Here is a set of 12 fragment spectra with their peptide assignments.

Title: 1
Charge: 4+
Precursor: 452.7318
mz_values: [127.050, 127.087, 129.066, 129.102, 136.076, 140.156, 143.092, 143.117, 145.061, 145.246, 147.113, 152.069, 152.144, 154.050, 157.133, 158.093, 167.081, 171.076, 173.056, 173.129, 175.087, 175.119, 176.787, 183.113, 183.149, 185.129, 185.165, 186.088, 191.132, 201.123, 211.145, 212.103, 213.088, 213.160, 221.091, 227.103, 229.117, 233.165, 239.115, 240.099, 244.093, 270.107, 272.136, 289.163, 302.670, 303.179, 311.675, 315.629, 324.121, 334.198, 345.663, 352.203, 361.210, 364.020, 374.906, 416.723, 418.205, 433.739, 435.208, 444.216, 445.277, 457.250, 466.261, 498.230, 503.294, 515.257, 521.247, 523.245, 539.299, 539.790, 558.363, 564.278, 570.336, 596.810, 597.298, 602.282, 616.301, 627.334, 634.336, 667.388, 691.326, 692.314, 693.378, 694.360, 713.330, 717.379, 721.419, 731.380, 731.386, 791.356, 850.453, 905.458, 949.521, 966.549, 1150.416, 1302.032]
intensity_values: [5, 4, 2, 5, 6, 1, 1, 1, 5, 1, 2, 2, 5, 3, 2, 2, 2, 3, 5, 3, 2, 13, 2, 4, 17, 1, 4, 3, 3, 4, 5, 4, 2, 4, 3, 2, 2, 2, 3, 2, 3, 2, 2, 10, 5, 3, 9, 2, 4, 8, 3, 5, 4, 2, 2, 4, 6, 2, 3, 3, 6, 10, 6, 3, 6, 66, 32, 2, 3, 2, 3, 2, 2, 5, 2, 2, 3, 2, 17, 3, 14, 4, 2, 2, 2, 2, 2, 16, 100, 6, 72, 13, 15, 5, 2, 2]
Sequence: RINHTVEVQDTPENR
Estimated confidence: confident
Not ruled out: none found
Precursor mass error: +0.5 ppm | From protein: Large ribosomal subunit protein uL30 (rpmD, Q9HWF3) | Position in protein: 30-44 | Species: Pseudomonas aeruginosa | Precursor neutral mass: 1806.898 Da | Residues the ladder does not order: R1-T5
Peak assignments: {"127.09": "b2-NH3 2+", "158.09": "y1-NH3", "175.12": "y1", "272.14": "y2-NH3", "289.16": "y2", "302.67": "b5-H2O 2+", "311.68": "b5 2+", "352.20": "b6-H2O 2+", "361.21": "b6 2+", "416.72": "b7-H2O 2+", "418.21": "y3", "466.26": "b8-H2O 2+", "498.23": "y4-NH3", "515.26": "y4", "539.30": "b9 2+", "596.81": "b10 2+", "616.30": "y5", "713.33": "y6-H2O", "721.42": "b6", "850.45": "b7", "949.52": "b8"}

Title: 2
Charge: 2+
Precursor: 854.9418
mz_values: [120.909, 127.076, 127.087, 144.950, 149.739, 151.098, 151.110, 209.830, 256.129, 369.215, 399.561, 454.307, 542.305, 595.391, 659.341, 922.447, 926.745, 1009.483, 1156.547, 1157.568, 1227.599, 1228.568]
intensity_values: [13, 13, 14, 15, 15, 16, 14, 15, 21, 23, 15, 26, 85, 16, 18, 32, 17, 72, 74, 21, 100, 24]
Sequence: GPTLIAFSNEHPGAAAR
Estimated confidence: fairly confident
Not ruled out: none found
Precursor mass error: -0.1 ppm | From protein: Large ribosomal subunit protein uL10 (rplJ, Q9HWC7) | Position in protein: 78-94 | Species: Pseudomonas aeruginosa | Precursor neutral mass: 1707.869 Da | Residues the ladder does not order: G1-T3, N9-H11, P12-R17
Peak assignments: {"127.09": "a2", "256.13": "b3", "369.22": "b4", "542.31": "y6", "922.45": "y9", "1009.48": "y10", "1156.55": "y11", "1227.60": "y12"}

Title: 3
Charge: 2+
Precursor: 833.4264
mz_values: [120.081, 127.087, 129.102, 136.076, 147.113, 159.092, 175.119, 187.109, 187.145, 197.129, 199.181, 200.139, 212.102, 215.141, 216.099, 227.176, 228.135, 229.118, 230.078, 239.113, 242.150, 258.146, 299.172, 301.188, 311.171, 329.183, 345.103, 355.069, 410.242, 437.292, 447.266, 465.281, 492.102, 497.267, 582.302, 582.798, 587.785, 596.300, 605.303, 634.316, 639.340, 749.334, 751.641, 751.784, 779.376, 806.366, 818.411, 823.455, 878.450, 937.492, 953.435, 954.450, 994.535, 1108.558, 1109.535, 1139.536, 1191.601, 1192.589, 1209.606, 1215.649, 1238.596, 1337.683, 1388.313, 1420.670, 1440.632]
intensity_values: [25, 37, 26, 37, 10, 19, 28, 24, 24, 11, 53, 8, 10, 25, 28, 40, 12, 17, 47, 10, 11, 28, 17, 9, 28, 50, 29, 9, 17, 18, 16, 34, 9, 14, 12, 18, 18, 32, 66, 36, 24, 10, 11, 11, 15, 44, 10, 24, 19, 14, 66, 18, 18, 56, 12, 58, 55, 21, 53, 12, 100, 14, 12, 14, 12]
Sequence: SVAAVVSVFGDSAEATR
Estimated confidence: confident
Not ruled out: none found
Precursor mass error: +0.8 ppm | Precursor neutral mass: 1664.838 Da | Residues the ladder does not order: S1-V2, S7-V8, G10-D11, S12-T16
Peak assignments: {"120.08": "imm F", "175.12": "y1", "187.11": "b2", "242.15": "int. VAA", "258.15": "b3", "301.19": "a4", "311.17": "b4-H2O", "329.18": "b4", "410.24": "b5-H2O", "634.32": "y6", "806.37": "y8", "953.44": "y9", "1139.54": "y11", "1238.60": "y12", "1337.68": "y13"}

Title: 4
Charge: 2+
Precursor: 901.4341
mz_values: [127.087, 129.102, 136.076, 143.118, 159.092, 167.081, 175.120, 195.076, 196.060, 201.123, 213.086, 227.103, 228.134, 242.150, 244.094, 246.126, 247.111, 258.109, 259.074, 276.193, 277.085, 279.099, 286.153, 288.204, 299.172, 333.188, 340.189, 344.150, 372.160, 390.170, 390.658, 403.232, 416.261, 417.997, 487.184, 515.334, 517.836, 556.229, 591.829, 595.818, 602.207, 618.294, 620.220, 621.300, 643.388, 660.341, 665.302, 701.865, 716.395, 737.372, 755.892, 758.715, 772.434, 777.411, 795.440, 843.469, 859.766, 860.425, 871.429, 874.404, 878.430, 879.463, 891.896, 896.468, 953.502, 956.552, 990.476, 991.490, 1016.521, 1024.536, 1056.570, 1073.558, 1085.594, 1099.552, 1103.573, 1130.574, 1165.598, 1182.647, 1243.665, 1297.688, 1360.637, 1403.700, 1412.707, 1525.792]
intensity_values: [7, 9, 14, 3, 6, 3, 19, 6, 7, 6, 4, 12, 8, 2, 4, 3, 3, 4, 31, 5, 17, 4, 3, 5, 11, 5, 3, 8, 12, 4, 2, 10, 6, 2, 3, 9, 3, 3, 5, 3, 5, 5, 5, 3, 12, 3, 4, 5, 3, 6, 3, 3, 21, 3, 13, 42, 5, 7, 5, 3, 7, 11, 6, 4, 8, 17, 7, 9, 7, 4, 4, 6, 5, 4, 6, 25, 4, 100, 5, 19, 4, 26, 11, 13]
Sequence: EM[Oxidation]LDDPELAEQVQLR
Estimated confidence: confident
Not ruled out: none found
Precursor mass error: -1.5 ppm | Precursor neutral mass: 1800.854 Da | Residues the ladder does not order: E1-M2
Peak assignments: {"175.12": "y1", "213.09": "b2-CH4SO", "227.10": "int. PE", "228.13": "int. QV", "242.15": "int. QL", "258.11": "int. EQ", "259.07": "b2-H2O", "277.09": "b2", "288.20": "y2", "340.19": "int. PEL", "372.16": "b3-H2O", "390.17": "b3", "416.26": "y3", "487.18": "b4-H2O", "515.33": "y4", "556.23": "b5-CH4SO", "591.83": "y10 2+", "602.21": "b5-H2O", "620.22": "b5", "643.39": "y5", "772.43": "y6", "843.47": "y7", "956.55": "y8", "1085.59": "y9", "1182.65": "y10", "1297.69": "y11", "1412.71": "y12", "1525.79": "y13"}

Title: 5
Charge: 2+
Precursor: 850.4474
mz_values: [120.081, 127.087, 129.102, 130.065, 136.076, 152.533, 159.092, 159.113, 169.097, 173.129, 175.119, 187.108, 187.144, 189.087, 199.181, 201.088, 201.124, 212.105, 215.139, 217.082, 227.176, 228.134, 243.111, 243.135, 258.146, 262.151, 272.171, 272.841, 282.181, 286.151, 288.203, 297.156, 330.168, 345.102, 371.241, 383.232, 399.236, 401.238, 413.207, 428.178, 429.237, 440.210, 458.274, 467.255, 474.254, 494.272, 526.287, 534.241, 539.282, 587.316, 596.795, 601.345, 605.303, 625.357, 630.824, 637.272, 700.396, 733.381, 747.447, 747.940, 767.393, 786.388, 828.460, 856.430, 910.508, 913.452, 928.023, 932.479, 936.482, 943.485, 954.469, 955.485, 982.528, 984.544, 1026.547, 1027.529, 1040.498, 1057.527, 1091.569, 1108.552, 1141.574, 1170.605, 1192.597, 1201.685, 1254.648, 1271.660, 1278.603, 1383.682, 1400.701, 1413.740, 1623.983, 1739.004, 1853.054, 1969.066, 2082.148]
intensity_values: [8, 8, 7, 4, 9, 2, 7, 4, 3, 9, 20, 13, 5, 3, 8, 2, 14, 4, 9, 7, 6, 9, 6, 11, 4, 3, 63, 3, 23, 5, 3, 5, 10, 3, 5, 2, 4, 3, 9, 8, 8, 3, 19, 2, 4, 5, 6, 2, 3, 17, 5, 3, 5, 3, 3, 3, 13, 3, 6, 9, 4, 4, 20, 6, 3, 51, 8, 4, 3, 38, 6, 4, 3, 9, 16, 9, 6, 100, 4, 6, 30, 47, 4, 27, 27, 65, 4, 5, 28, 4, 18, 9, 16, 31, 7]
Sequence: VSLETLNDQLESVPR
Estimated confidence: confident
Not ruled out: none found
Precursor mass error: +0.8 ppm | From protein: RNA polymerase-associated protein RapA (rapA, Q9HYT6) | Position in protein: 840-854 | Species: Pseudomonas aeruginosa | Precursor neutral mass: 1698.880 Da | Residues the ladder does not order: V1-S2
Peak assignments: {"159.11": "a2", "169.10": "b2-H2O", "173.13": "int. SL-CO", "175.12": "y1", "187.11": "b2", "187.14": "int. TL-CO", "189.09": "int. ES-CO", "201.12": "int. SL", "215.14": "int. TL", "217.08": "int. ES", "228.13": "int. LN", "243.14": "int. LE", "272.17": "y2", "282.18": "b3-H2O", "330.17": "int. SLE", "371.24": "y3", "401.24": "a4", "413.21": "int. ESVP", "429.24": "b4", "458.27": "y4", "587.32": "y5", "625.36": "b6-H2O", "700.40": "y6", "828.46": "y7", "943.49": "y8", "1040.50": "y9-NH3", "1057.53": "y9", "1170.61": "y10", "1271.66": "y11", "1383.68": "y12-NH3", "1400.70": "y12"}

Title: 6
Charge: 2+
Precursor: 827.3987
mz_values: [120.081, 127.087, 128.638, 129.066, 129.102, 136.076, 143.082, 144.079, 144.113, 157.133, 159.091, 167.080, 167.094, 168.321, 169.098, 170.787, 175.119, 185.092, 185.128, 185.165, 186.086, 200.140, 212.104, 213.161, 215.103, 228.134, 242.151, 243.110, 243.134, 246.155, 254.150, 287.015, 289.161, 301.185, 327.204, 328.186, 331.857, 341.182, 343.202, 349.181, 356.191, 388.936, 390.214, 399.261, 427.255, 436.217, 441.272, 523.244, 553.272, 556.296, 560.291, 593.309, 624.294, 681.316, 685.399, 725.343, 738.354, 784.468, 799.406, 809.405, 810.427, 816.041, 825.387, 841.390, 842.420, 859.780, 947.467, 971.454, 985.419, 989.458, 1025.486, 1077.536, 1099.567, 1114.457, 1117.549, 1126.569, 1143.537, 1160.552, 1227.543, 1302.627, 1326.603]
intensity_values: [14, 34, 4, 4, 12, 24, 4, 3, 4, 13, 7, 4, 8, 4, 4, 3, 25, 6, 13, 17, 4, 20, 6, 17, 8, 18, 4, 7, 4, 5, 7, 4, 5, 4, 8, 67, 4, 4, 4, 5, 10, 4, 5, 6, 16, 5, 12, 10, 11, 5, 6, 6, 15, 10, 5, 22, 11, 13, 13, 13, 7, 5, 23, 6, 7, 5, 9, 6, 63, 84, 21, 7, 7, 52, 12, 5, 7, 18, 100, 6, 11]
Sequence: VDLVLEC[Carbamidomethyl]SGQYTNR
Estimated confidence: confident
Not ruled out: none found
Precursor mass error: +0.0 ppm | Precursor neutral mass: 1652.783 Da | Residues the ladder does not order: V1-D2, G9-Q10
Peak assignments: {"136.08": "imm Y", "175.12": "y1", "215.10": "b2", "289.16": "y2", "328.19": "b3", "390.21": "y3", "399.26": "a4", "427.26": "b4", "441.27": "int. DLVL", "553.27": "y4", "738.35": "y6", "825.39": "y7", "985.42": "y8", "1114.46": "y9", "1227.54": "y10", "1326.60": "y11"}

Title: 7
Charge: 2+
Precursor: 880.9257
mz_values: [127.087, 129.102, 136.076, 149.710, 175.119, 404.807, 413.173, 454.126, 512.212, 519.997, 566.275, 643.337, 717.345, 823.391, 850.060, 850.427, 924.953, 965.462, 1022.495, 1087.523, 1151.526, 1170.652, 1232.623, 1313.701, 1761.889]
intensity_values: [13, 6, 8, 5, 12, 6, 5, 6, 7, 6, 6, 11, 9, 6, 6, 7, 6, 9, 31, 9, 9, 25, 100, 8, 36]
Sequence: PDTTNPIGFTDANELR
Estimated confidence: fairly confident
Not ruled out: none found
Precursor mass error: -0.5 ppm | From protein: Phenazine biosynthesis protein PhzB1 (phzB1, O69753) | Position in protein: 2-17 | Species: Pseudomonas aeruginosa | Precursor neutral mass: 1759.837 Da | Residues the ladder does not order: P1-N5, P6-I7, F9-T10, D11-L15
Peak assignments: {"175.12": "y1", "717.35": "y6", "823.39": "y15-H2O 2+", "965.46": "y8", "1022.50": "y9", "1232.62": "y11"}

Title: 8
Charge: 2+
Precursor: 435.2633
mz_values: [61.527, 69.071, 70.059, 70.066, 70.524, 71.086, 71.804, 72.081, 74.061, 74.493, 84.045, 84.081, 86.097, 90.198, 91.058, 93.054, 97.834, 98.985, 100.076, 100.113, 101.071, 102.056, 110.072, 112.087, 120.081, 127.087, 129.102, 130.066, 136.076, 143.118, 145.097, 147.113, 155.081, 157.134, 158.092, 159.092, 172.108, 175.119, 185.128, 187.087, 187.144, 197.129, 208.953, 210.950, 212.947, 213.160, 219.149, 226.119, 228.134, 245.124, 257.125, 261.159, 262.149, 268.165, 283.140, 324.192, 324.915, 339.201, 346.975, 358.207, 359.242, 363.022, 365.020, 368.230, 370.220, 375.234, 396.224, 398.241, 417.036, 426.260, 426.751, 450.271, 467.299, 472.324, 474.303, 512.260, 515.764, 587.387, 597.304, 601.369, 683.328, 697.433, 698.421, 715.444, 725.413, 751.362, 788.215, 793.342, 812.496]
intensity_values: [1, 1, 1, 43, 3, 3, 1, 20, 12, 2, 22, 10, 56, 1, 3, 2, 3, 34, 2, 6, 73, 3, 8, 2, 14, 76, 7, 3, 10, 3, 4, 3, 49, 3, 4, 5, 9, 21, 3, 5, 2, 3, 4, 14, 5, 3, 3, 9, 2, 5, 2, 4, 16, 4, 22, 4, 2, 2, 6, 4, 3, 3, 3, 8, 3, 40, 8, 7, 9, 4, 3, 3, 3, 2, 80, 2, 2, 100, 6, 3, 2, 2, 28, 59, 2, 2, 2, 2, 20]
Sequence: GPQLVLSR
Estimated confidence: confident
Not ruled out: none found
Precursor mass error: -1.2 ppm | From protein: Transcription termination/antitermination protein NusA (nusA, A0A069Q4E3) | Position in protein: 194-201 | Species: Pseudomonas aeruginosa | Precursor neutral mass: 868.512 Da | Residues the ladder does not order: none
Peak assignments: {"70.07": "imm P", "72.08": "imm V", "84.05": "imm Q-NH3", "86.10": "imm L/I", "101.07": "imm Q", "112.09": "imm R-NH3", "127.09": "a2", "155.08": "b2", "158.09": "y1-NH3", "175.12": "y1", "213.16": "int. LV", "226.12": "int. PQ", "245.12": "y2-NH3", "262.15": "y2", "283.14": "b3", "339.20": "int. PQL", "358.21": "y3-NH3", "368.23": "a4", "375.23": "y3", "396.22": "b4", "398.24": "y7-NH3 2+", "426.26": "precursor-H2O 2+", "426.75": "precursor-NH3 2+", "474.30": "y4", "587.39": "y5", "697.43": "y6-H2O", "698.42": "y6-NH3", "715.44": "y6", "812.50": "y7"}

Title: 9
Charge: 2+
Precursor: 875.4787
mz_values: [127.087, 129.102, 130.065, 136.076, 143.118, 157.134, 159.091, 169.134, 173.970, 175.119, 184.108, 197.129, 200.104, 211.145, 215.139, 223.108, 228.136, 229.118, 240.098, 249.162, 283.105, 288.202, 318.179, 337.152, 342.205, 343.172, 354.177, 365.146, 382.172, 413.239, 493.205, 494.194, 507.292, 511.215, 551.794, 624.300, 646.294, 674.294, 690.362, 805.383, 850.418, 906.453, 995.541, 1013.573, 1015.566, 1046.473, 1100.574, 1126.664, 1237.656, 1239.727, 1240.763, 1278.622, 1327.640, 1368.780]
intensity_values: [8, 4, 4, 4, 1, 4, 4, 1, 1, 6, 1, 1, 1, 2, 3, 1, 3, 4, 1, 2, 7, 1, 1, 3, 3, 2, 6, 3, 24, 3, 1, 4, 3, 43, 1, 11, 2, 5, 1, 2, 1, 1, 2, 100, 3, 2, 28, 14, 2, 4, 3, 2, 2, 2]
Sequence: [Gln->pyro-Glu]-QNGVELLPGTNVTGVLR
Estimated confidence: fairly confident
Not ruled out: none found
Precursor mass error: +0.4 ppm | From protein: Hydrogen cyanide synthase subunit HcnC (hcnC, G3XD12) | Position in protein: 202-218 | Species: Pseudomonas aeruginosa | Precursor neutral mass: 1748.943 Da | Residues the ladder does not order: Q1-G3, P8-V15
Peak assignments: {"175.12": "y1", "211.15": "int. LP", "229.12": "int. VE", "283.11": "b3", "288.20": "y2", "342.21": "int. VEL", "354.18": "a4", "365.15": "b4-NH3", "382.17": "b4", "493.21": "b5-H2O", "494.19": "b5-NH3", "507.29": "y10 2+", "511.22": "b5", "624.30": "b6", "1013.57": "y10", "1126.66": "y11", "1239.73": "y12", "1368.78": "y13"}

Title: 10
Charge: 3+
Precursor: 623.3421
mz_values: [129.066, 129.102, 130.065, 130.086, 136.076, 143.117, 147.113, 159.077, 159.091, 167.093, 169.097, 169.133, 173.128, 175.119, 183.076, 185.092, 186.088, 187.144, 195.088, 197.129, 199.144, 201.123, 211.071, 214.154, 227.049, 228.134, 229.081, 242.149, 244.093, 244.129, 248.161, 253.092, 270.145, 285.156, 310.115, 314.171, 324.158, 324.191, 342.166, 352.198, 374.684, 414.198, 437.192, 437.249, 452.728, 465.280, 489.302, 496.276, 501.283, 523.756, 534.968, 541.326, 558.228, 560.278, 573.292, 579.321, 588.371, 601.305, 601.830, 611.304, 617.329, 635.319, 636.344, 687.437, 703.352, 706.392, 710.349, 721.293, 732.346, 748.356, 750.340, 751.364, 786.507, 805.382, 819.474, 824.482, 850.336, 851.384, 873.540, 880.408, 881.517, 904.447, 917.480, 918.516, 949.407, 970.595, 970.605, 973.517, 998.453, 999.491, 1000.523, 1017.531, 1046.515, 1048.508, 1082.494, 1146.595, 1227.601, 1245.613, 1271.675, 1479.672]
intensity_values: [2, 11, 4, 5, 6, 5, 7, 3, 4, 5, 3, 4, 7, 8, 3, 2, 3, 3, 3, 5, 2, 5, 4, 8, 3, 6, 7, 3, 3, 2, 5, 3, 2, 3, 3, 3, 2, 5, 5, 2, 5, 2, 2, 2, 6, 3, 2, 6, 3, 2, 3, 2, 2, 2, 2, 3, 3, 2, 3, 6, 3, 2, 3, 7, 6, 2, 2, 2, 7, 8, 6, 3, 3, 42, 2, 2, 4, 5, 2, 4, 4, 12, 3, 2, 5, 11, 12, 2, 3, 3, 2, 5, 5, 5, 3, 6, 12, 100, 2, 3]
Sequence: QIVANAGDEPSVVVDKVK
Estimated confidence: fairly confident
Not ruled out: none found
Precursor mass error: -0.3 ppm | From protein: Chaperonin GroEL (groEL, P30718) | Position in protein: 453-470 | Species: Pseudomonas aeruginosa | Precursor neutral mass: 1867.004 Da | Residues the ladder does not order: Q1-I2, V3-A6, G7-E9, D15-V17
Peak assignments: {"129.10": "y1-H2O", "130.09": "y1-NH3", "147.11": "y1", "214.15": "a2", "242.15": "b2", "324.19": "b3-NH3", "489.30": "y4", "579.32": "b6-H2O", "588.37": "y5", "636.34": "y12 2+", "687.44": "y6", "786.51": "y7", "873.54": "y8", "880.41": "b9-H2O", "970.60": "y9", "1271.68": "y12"}

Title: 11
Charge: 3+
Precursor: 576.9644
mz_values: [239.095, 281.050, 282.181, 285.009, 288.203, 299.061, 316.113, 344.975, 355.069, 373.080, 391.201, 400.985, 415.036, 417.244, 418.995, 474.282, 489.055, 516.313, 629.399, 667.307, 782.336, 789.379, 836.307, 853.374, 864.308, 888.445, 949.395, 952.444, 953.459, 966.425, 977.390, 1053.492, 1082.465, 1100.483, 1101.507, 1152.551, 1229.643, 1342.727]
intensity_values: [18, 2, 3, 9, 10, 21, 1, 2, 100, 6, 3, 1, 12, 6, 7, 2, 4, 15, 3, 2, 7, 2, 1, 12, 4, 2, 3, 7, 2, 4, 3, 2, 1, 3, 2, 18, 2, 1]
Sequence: ADEAIKDADGNIVELR
Estimated confidence: fairly confident
Not ruled out: none found
Precursor mass error: +1.4 ppm | From protein: Glutamine--tRNA ligase (glnS, Q9I2U8) | Position in protein: 421-436 | Species: Pseudomonas aeruginosa | Precursor neutral mass: 1727.871 Da | Residues the ladder does not order: A1-E3, K6-N11, L15-R16
Peak assignments: {"288.20": "y2", "316.11": "b3", "417.24": "y3", "516.31": "y4", "629.40": "y5", "1082.47": "b11-H2O", "1100.48": "b11", "1229.64": "y11", "1342.73": "y12"}

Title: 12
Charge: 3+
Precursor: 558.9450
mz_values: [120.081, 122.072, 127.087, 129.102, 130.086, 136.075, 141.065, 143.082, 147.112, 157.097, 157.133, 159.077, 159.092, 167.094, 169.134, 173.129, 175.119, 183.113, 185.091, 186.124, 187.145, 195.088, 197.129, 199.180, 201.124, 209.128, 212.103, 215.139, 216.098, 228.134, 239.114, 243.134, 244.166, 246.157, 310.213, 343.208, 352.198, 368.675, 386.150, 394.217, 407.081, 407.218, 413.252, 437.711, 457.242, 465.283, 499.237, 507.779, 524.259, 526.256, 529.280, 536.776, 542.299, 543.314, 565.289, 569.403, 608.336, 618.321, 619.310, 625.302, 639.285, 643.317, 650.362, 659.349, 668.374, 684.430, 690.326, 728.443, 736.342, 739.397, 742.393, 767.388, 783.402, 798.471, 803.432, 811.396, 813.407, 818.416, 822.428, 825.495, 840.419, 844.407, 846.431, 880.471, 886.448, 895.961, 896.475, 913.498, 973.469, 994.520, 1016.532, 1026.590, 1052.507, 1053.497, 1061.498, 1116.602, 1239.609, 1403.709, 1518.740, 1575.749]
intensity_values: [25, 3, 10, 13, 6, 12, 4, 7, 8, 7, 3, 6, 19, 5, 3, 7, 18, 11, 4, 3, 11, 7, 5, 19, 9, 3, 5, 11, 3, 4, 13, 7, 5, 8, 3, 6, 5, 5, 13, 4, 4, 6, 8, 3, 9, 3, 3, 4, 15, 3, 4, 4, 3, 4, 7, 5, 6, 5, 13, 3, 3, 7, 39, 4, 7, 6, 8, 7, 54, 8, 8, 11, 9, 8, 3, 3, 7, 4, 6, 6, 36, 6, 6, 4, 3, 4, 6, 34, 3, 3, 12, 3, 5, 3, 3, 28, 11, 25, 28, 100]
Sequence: VGDSVRPLDPDYWR
Estimated confidence: confident
Not ruled out: none found
Precursor mass error: -1.8 ppm | Precursor neutral mass: 1673.813 Da | Residues the ladder does not order: S4-R6, P7-D9, Y12-W13
Peak assignments: {"129.10": "a2", "136.08": "imm Y", "157.10": "b2", "159.09": "imm W", "175.12": "y1", "343.21": "int. SVR", "368.68": "y5 2+", "524.26": "y3", "639.29": "y4", "736.34": "y5", "1061.50": "y8", "1403.71": "y11", "1518.74": "y12", "1575.75": "y13"}

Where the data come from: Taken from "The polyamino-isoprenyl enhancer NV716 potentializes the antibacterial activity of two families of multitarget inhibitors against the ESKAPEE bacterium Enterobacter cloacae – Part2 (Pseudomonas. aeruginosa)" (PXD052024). The sample analysed here came from Pseudomonas aeruginosa BWHPSA046. Protease: trypsin. Acquisition instrument: Q Exactive Plus. Processing: isotope clusters collapsed and converted to charge 1; other peaks left as measured.